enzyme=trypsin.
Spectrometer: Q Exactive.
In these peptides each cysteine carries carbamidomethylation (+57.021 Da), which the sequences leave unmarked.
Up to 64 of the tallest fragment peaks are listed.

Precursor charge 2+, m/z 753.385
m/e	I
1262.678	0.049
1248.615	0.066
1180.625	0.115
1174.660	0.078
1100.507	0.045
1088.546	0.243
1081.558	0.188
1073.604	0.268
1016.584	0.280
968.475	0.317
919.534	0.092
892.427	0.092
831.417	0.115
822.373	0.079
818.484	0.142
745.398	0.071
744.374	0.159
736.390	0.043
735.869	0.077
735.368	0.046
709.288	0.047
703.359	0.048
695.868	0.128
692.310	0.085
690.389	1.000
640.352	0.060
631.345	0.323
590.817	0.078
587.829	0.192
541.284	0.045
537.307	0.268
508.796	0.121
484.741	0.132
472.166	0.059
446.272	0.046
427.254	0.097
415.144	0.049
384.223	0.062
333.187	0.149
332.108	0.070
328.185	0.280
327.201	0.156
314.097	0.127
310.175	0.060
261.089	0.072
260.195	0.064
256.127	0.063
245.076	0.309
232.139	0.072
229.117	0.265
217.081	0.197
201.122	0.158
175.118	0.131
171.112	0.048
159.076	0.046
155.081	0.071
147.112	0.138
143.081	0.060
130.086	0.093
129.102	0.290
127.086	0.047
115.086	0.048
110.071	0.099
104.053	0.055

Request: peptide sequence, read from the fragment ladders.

Precursor record: m/z 753.385 | charge 2+ | neutral mass 1504.755 Da.

y series, read from the C-terminus, beginning at water plus a proton (19.018):
y1 175.118: +156.100 = R
y2 232.139: +57.021 = G
y3 333.187: +101.048 = T
y4 446.272: +113.085 = L/I
y6 690.389: +244.117 = a gap that could be F + P, or L/I + M
y7 818.484: +128.095 = K
y8 919.534: +101.050 = T
y9 1016.584: +97.050 = P
y10 1073.604: +57.020 = G
y11 1174.660: +101.056 = T
Delta mass, final y ion to intact peptide (MH+): 331.10 = an unassigned stretch

With a proton (1.007) as the starting point, the b ladder from the N-terminus reads:
b2 245.076: +244.069 = a gap that could be D + E, or M(+15.99) + P
b3 332.108: +87.032 = S

Putting the steps together: [gap 244.069]STGPTK[gap 244.117]LTGR. This is not a full sequence. Leu and Ile weigh the same, so both are written L.

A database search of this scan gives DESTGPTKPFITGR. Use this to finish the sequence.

Gap 244.069 -> DE (244.070)
Gap 244.117 -> PF (244.121)
Total: 1504.752 Da calculated, 1504.755 Da from the precursor.

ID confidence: confident
Ion assignments:
y6: 690.389
y12++: 631.345
b2: 245.076
y9: 1016.584
y10: 1073.604
y10++: 537.307
a2: 217.081
y11++: 587.829
p-H2O++: 744.374
int PTK: 327.201
y3: 333.187
y7: 818.484
y1: 175.118
y13++: 695.868
b3-H2O: 314.097
y9++: 508.796
y8: 919.534
y11: 1174.660
y2: 232.139
int GP: 155.081
b3: 332.108
int TGP: 256.127
int GPTK: 384.223
b5-H2O: 472.166
b4-H2O: 415.144
int GP-CO: 127.086
int TG: 159.076
y4: 446.272